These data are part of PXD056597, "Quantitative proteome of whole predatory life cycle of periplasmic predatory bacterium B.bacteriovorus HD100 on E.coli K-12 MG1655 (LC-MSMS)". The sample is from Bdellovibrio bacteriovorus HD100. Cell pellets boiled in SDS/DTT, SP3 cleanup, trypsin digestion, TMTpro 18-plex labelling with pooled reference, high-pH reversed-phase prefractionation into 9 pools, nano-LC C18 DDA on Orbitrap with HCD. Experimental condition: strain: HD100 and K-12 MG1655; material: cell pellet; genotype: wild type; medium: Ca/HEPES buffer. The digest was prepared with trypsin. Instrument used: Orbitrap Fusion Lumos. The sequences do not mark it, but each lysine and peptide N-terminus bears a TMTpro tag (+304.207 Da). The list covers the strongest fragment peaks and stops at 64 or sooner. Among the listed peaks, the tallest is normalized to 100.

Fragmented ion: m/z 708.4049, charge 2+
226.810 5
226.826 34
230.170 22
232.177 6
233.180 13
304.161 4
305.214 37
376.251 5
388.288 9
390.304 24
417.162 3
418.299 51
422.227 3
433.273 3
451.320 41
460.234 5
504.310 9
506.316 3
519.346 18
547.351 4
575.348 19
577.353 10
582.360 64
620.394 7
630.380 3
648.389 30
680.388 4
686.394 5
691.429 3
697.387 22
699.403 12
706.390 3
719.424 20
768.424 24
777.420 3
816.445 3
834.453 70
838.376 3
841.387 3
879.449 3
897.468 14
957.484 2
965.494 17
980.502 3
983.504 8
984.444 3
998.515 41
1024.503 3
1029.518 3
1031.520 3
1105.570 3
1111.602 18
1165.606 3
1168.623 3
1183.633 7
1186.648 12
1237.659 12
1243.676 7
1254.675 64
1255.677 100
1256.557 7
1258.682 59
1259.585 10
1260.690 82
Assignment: LTEADMK (99%)
Calculated monoisotopic mass: 1414.7987 Da
Mass error: -2.4 ppm
Backbone bonds with an ion: 6 of 6
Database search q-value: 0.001
Protein: Putative phosphoenolpyruvate carboxylase (Bd1052, Q6MP17)
Taxon: Bdellovibrio bacteriovorus
Fragment matches: b5 834.453, y2 582.360, b1 418.299, y1 451.320, y6 998.515, intact tag 305.214, b3 648.389, a1 390.304, y4 768.424, y3 697.387, b4 719.424, b2 519.346, b6 965.494, y5 897.468, parent-H2O^2 699.403, a3 620.394, a4 691.429, y5-H2O 879.449, b5-H2O 816.445, b3-H2O 630.380, int(TEAD) 417.162, y6-H2O 980.502